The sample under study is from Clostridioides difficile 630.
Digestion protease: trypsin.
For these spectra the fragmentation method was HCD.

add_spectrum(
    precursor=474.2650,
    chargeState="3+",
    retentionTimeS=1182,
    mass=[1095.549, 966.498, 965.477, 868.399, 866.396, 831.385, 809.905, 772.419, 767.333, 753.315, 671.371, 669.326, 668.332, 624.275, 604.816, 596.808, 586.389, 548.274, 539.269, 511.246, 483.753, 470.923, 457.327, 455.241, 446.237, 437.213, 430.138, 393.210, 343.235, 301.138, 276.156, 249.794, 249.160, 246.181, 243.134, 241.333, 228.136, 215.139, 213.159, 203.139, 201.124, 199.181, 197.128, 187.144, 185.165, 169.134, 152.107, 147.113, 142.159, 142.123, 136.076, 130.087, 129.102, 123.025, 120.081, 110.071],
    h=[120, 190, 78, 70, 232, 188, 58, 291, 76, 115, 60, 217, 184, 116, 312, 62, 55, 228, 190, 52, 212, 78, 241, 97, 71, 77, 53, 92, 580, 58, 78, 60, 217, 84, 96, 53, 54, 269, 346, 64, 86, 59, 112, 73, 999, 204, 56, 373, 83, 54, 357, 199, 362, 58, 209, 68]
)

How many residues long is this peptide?
It has 13 residues.

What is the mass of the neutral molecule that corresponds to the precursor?
1419.773 Da, found by subtracting 1.00728 from the m/z and multiplying the difference by 3.

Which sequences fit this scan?
IVIEGHTDNVPVK
Confidence: 0.99

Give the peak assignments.
110.071 (Imm-H) | 129.102 (y1-H2O) | 130.087 (y1-NH3) | 147.113 (y1) | 169.134 (internal VP-CO) | 185.165 (a2) | 197.128 (internal VP) | 213.159 (b2) | 215.139 (internal IE-CO) | 243.134 (internal IE) | 246.181 (y2) | 343.235 (y3) | 437.213 (internal IEGH) | 446.237 (y8-H2O++) | 455.241 (y8++) | 483.753 (y9++) | 539.269 (y10-H2O++) | 548.274 (y10++) | 604.816 (y11++) | 671.371 (y6) | 772.419 (y7) | 966.498 (y9) | 1095.549 (y10)

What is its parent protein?
Flagellar motor rotation protein MotB (Chemotaxis protein MotB) (motB, Q18CZ1), residues 153 to 165.

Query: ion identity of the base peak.
The annotation at m/z 185.165 is a2, which stands for the first 2 residues (IV), charge 1+, minus CO.

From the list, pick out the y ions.
y1, y2, y3, y6, y7, y8, y9, y10 and y11.